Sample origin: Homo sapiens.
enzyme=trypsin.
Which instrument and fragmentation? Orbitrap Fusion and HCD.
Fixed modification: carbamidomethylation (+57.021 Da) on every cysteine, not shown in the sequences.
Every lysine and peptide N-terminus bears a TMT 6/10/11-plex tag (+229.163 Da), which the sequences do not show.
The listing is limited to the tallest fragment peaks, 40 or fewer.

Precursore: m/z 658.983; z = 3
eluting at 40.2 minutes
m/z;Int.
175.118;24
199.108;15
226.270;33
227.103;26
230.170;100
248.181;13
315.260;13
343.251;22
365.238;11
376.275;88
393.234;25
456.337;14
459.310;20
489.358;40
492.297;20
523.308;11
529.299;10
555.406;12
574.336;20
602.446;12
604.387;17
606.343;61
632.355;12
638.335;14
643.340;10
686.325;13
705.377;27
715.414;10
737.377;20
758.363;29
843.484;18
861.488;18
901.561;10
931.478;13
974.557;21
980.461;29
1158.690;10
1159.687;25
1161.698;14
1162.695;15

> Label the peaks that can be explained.
376.275: y1 +K
523.308: y2 +M[+15.9949]
638.335: y3 +D
393.234: b1 +Y
492.297: b2 +V
606.343: b3 +N
737.377: b4 +M
980.461: b6 +QD
459.310: y2-CH4SO
574.336: y3-CH4SO
705.377: y4-CH4SO
365.238: a1
230.170: cleaved tag

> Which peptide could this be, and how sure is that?
YVNMQDPEMDM[+15.9949]K (confidence 99%)

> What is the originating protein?
NADH dehydrogenase [ubiquinone] iron-sulfur protein 8, mitochondrial (NDUFS8, O00217), residues 38 to 49.

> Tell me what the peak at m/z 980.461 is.
Peak m/z 980.461 -> b6: the first 6 residues (YVNMQD), charge 1+.

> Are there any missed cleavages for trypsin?
No missed cleavages.